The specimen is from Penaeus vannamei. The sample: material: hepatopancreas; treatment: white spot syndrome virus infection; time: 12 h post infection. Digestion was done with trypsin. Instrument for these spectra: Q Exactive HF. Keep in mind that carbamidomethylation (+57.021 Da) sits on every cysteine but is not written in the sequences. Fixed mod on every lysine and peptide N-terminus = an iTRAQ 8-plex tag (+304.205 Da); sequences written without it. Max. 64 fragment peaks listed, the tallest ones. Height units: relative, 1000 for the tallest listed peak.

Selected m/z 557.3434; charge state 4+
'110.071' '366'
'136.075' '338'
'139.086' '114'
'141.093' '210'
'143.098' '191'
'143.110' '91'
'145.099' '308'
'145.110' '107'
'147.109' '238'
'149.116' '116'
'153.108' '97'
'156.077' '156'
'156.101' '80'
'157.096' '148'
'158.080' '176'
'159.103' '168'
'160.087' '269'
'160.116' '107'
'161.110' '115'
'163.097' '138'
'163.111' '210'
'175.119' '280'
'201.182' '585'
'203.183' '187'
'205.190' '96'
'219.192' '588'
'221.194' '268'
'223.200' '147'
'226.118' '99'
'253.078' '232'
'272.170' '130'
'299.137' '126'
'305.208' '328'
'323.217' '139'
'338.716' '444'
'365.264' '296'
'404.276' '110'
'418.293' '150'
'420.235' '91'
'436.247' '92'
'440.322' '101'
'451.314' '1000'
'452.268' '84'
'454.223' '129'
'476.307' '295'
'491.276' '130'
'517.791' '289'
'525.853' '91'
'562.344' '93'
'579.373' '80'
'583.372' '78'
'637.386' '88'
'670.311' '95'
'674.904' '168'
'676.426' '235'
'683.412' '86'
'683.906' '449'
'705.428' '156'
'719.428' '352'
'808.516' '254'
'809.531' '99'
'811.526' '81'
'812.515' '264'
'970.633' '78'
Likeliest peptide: KVDITGSGALPQK
Conf.: high
Elemental formula: C78[13C]21H172N25[15N]3O28
Monoisotopic mass: 2225.3511 Da
Precursor mass error: -3.0 ppm
Intensity explained: 25%
Cleavage: one end was not made by the enzyme
Annotated peaks: {"338.716": "y3++", "451.314": "y1", "476.307": "b3++", "562.344": "y2-NH3", "579.373": "y2", "583.372": "b5++", "674.904": "b8-H2O++", "676.426": "y3", "683.906": "b8++", "719.428": "b9++"}